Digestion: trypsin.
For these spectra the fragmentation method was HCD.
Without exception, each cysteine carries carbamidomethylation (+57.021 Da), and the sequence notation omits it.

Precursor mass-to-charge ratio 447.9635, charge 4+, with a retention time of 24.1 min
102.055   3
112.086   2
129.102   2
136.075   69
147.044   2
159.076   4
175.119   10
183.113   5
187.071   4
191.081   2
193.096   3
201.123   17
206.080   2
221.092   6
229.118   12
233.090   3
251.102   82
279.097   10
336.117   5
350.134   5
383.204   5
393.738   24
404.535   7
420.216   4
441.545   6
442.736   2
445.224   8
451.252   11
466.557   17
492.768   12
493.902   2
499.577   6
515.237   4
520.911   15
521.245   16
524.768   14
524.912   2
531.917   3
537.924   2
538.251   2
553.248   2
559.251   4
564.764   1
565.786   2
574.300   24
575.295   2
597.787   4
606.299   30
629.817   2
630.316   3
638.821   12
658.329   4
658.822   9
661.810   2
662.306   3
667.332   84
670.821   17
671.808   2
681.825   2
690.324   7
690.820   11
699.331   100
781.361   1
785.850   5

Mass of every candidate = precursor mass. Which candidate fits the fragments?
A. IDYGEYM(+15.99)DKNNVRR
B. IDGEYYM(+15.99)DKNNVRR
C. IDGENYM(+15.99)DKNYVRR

Option A. Counting the matched b and y ions gives 12 for A, 9 for B and 4 for C.

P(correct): 99%
Annotated peaks: 102.055 -> immonium E | 112.086 -> immonium R-17 | 136.075 -> immonium Y | 159.076 -> int GE-28 | 175.119 -> y1 | 187.071 -> int GE | 193.096 -> int YG-28 | 201.123 -> a2 | 221.092 -> int YG | 229.118 -> b2 | 251.102 -> int DY-28 | 279.097 -> int DY | 336.117 -> int DYG | 350.134 -> int YGE | 393.738 -> y6^2 | 404.535 -> y9^3 | 442.736 -> y7-17^2 | 451.252 -> y7^2 | 466.557 -> y11^3 | 492.768 -> y8-64^2 | 520.911 -> y12^3 | 521.245 -> y12^3 iso1 | 524.768 -> y8^2 | 559.251 -> y13^3 | 574.300 -> y9-64^2 | 597.787 -> y9-17^2 | 606.299 -> y9^2 | 638.821 -> y10-64^2 | 661.810 -> y10-18^2 | 662.306 -> y10-17^2 | 667.332 -> y11-64^2 | 670.821 -> y10^2 | 690.324 -> y11-18^2 | 690.820 -> y11-17^2 | 699.331 -> y11^2